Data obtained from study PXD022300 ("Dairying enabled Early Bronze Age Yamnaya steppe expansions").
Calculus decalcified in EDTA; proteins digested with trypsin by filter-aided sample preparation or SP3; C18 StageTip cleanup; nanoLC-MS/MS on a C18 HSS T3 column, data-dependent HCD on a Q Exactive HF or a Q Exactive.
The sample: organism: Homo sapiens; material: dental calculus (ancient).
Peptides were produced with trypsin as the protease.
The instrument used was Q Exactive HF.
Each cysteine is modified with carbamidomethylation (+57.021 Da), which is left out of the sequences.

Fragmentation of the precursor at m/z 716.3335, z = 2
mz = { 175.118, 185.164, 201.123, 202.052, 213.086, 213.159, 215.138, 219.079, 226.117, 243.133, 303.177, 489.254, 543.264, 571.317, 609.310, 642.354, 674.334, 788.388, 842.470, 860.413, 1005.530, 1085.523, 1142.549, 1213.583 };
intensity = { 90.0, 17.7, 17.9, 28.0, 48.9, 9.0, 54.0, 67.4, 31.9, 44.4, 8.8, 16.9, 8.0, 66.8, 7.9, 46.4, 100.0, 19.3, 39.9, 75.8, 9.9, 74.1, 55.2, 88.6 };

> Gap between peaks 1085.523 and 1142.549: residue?
With a residue mass of 57.021, glycine (G) matches the gap of 57.026.

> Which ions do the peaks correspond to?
[(175.118, "y1 +R"), (303.177, "y2 +Q"), (489.254, "y3 +W"), (674.334, "y5 +GQ"), (860.413, "y6 +W"), (1085.523, "y8 +PQ"), (543.264, "y8++"), (1142.549, "y9 +G"), (1213.583, "y10 +A"), (219.079, "b2 +AM(+15.99)"), (226.117, "b3-CH4SO")]

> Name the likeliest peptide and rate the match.
AM(+15.99)AGPQWGQWQR
P(correct): 99%
Competing matches: -

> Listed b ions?
b2.

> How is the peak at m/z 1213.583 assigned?
The signal at m/z 1213.583 corresponds to y10, namely the last 10 residues (AGPQWGQWQR), charge 1+.

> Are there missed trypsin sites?
None.